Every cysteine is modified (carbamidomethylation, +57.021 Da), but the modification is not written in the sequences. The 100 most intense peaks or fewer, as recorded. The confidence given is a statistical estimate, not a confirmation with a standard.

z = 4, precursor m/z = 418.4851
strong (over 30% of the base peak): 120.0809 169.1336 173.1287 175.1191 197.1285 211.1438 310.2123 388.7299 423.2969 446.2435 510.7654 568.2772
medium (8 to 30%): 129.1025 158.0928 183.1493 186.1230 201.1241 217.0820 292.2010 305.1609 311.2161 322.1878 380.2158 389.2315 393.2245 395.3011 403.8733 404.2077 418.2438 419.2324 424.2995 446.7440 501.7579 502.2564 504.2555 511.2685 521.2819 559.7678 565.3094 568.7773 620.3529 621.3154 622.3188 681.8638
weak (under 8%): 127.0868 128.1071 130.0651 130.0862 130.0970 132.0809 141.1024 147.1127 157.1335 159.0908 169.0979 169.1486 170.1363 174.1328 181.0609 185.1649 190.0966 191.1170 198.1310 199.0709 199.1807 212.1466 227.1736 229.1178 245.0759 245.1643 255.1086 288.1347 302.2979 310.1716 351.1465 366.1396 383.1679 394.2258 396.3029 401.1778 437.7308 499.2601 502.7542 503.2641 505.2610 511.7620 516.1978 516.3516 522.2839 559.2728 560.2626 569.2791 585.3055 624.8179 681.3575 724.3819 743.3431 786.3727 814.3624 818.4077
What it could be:
* LPVLLDEDRVQAFR [secure]
Modified residues: none; Molecular formula: C75H123N21O22; Intensity explained: 78%; Bonds covered: 12 of 13; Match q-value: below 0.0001; Protein match: Mucin-2 (Fcgbpl1, E9PVG8); Residues: 920-933; Taxon: Mus musculus; Neutral mass: 1669.911 Da; Stretches of unproven order: L1-P2
Interpreted peaks:
- Imm-F, 120.0809
- y1-NH3, 158.0928
- int(PV-CO), 169.1336
- int(PV-CO) isotope, 170.1363
- y1, 175.1191
- a2, 183.1493
- int(PV), 197.1285
- int(PV) isotope, 198.1310
- int(LL-CO), 199.1807
- int(LD-CO), 201.1241
- b2, 211.1438
- b2 isotope, 212.1466
- int(DE-CO), 217.0820
- int(LL), 227.1736
- int(LD), 229.1178
- int(DE), 245.0759
- b3-H2O, 292.2010
- y2-NH3, 305.1609
- b3, 310.2123
- b3 isotope, 311.2161
- y2, 322.1878
- y6-NH3++, 380.2158
- int(EDR-H2O), 383.1679
- y6++, 388.7299
- y6++ isotope, 389.2315
- y3, 393.2245
- y3 isotope, 394.2258
- a4, 395.3011
- a4 isotope, 396.3029
- int(EDR), 401.1778
- b4, 423.2969
- b4 isotope, 424.2995
- y7-NH3++, 437.7308
- y7++, 446.2435
- y7++ isotope, 446.7440
- int(DRVQ), 499.2601
- y8-H2O++, 501.7579
- y8-H2O++ isotope, 502.2564
- y8-H2O++ 2nd isotope, 502.7542
- y4-NH3, 504.2555
- y4-NH3 isotope, 505.2610
- y8++, 510.7654
- y8++ isotope, 511.2685
- y4, 521.2819
- y4 isotope, 522.2839
- y9-H2O++, 559.2728
- y9-NH3++, 559.7678
- y9++, 568.2772
- y9++ isotope, 568.7773
- y9++ 2nd isotope, 569.2791
- y5, 620.3529
- y10++, 624.8179
- y11++, 681.3575
- y11++ isotope, 681.8638

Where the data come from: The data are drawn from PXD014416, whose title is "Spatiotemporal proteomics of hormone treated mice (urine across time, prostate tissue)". Origin (species): Mus musculus. Experimental condition: material: prostate; treatment: untreated; time: 8 weeks. The protease here was trypsin. The instrument was Q Exactive, and the fragmentation method was HCD.